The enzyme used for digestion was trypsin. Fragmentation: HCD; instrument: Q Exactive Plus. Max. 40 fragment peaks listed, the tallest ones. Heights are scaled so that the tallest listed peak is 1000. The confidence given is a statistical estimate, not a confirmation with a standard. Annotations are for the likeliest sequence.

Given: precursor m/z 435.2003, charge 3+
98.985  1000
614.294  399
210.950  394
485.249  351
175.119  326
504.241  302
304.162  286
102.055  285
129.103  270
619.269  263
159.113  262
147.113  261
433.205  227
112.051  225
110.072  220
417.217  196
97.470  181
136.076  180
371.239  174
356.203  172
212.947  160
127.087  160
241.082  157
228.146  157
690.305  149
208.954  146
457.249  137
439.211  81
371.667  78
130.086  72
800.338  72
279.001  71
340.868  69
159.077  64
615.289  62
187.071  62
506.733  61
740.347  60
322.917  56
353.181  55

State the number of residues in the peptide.
Residues: 11.

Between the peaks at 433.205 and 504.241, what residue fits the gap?
The separation is 71.036, consistent with alanine (A) at residue mass 71.037.

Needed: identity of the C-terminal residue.
That is arginine (R).

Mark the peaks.
175.119: y1 +R, 304.162: y2 +E, 433.205: y3 +E, 504.241: y4 +A, 619.269: y5 +D, 690.305: y6 +A, 228.146: b2 +RA, 356.203: b3 +Q, 485.249: b4 +E, 614.294: b5 +E, 457.249: a4, 102.055: immonium E

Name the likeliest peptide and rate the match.
RAQEEADAEER
Estimated confidence: 99%

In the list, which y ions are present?
y1, y2, y3, y4, y5 and y6.

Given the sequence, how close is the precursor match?
m/z (calc) = 435.2006; error = -0.7 ppm.

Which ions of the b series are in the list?
b2, b3, b4 and b5.

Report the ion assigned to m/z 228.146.
The ion b2 gives the peak at m/z 228.146; it corresponds to the first 2 residues (RA), charge 1+.